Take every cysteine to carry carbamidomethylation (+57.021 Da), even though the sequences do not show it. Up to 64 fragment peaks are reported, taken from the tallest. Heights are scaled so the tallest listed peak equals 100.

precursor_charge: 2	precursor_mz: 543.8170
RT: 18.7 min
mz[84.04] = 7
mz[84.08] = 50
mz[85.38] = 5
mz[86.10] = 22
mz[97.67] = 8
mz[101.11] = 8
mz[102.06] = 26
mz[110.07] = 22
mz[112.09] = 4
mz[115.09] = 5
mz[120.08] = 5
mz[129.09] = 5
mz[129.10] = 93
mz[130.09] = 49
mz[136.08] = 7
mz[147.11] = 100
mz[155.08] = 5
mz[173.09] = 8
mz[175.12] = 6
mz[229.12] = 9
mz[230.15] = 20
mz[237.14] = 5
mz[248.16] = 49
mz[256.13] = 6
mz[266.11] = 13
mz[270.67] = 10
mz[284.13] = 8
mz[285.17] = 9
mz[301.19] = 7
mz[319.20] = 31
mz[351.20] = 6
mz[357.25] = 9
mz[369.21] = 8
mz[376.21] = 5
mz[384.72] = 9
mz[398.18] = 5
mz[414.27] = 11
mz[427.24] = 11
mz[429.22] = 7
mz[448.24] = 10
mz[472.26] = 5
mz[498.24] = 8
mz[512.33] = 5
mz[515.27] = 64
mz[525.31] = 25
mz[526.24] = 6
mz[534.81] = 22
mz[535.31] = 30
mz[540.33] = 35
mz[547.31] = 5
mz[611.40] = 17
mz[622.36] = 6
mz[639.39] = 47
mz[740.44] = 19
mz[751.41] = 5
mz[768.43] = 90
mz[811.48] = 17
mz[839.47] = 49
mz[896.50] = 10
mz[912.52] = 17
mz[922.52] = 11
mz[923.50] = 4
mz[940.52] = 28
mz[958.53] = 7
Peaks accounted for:
- 84.04: E-18 immonium
- 84.08: K-17 immonium
- 86.10: L/I immonium
- 101.11: K immonium
- 102.06: E immonium
- 112.09: R-17 immonium
- 129.10: y(1)-18
- 130.09: y(1)-17
- 147.11: y(1)
- 155.08: int AT-18
- 173.09: int AT
- 229.12: int VE
- 230.15: y(2)-18
- 248.16: y(2)
- 270.67: b(5)^2
- 301.19: y(3)-18
- 319.20: y(3)
- 376.21: b(7)-17^2
- 384.72: b(7)^2
- 427.24: b(4)
- 448.24: y(4)
- 512.33: a(5)
- 534.81: p-18^2
- 535.31: p-17^2
- 540.33: b(5)
- 547.31: y(5)
- 611.40: a(6)
- 622.36: b(6)-17
- 639.39: b(6)
- 740.44: a(7)
- 751.41: b(7)-17
- 768.43: b(7)
- 811.48: a(8)
- 839.47: b(8)
- 912.52: y(9)-18
- 922.52: b(9)-18
- 923.50: b(9)-17
- 940.52: b(9)
Ranked matches:
1. RAQAIVEATK (99%)
PTMs: none
Theoretical neutral mass: 1085.6193 Da
Mass error: +0.1 ppm
Observed mass: 1085.619 Da

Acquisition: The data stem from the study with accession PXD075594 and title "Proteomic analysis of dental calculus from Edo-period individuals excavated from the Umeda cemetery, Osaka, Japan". Sample details: organism: Homo sapiens; material: dental calculus (archaeological). The peptides come from proteins digested with trypsin. Fragmentation by HCD; spectra measured on Q Exactive Plus.